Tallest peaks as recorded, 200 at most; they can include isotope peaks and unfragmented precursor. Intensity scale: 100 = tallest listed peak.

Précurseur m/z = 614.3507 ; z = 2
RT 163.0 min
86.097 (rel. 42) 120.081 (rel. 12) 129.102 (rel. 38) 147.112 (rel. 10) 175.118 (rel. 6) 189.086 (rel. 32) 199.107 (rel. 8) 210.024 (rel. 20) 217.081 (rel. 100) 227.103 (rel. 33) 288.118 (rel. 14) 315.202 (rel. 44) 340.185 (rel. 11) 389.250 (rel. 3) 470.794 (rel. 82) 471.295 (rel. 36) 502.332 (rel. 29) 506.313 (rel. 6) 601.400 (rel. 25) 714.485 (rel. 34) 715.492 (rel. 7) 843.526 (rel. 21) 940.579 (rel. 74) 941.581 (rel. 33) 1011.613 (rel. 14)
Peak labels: [(86.097, "immonium L/I"), (175.118, "y1"), (189.086, "a2"), (199.107, "int. PE-28"), (217.081, "b2"), (227.103, "int. PE"), (288.118, "b3"), (340.185, "int. PEL"), (389.250, "y3"), (470.794, "y8(2+)"), (471.295, "y8(2+) isotope"), (502.332, "y4"), (506.313, "y9(2+)"), (601.400, "y5"), (714.485, "y6"), (715.492, "y6 isotope"), (843.526, "y7"), (940.579, "y8"), (941.581, "y8 isotope"), (1011.613, "y9")]
Match: SEAPELVLTLR [near certain]
Modified residues: none
Chemical formula: C54H94N14O18
Theoretical neutral mass: 1226.6871 Da
Error: -0.2 ppm
Explained intensity: 83%
Bonds covered: 8 of 10
Source protein: NUDIX hydrolase with low 3-phosphohydroxypyruvate phosphatase activity (nudL, Q88MW5)
Taxon: Pseudomonas putida
Residues whose order the peaks leave open: S1-E2, T9-L10

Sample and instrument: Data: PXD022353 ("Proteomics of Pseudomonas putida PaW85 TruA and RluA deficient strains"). Organism of origin: Pseudomonas putida KT2440. The sample: strain: PaW85 (KT2440 isogenic); material: whole cells; genotype: truA deletion; medium: M9 glucose + casamino acids; time: mid-log phase. The proteins underwent trypsin digestion. Acquired on LTQ Orbitrap XL.